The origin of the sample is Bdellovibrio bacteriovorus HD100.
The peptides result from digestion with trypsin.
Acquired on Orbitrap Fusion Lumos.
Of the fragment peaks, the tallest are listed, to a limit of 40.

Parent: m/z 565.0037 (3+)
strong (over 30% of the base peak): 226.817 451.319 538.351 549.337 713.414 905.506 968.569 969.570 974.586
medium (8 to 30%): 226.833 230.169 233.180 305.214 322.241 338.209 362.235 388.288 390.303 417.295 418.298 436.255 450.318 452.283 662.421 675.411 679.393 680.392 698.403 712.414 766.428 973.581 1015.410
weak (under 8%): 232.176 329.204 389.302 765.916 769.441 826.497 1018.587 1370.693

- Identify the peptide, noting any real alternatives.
  (tmtpro)-MLIQDIHSK(tmtpro) (0.99)

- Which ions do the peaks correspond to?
  451.32 is y1 | 538.35 is y2 | 675.41 is y3 | 338.21 is y3++ | 436.26 is b1 | 549.34 is b2 | 662.42 is b3 | 905.51 is b5 | 1018.59 is b6 | 329.20 is y3-H2O++ | 305.21 is tag ion

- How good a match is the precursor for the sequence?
  Theoretical m/z 565.0036; mass error +0.2 ppm.

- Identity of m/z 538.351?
  m/z 538.351, ion y2, the last 2 residues (SK), charge 1+.

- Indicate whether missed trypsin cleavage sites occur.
  No missed sites.

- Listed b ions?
  b1, b2, b3, b5 and b6.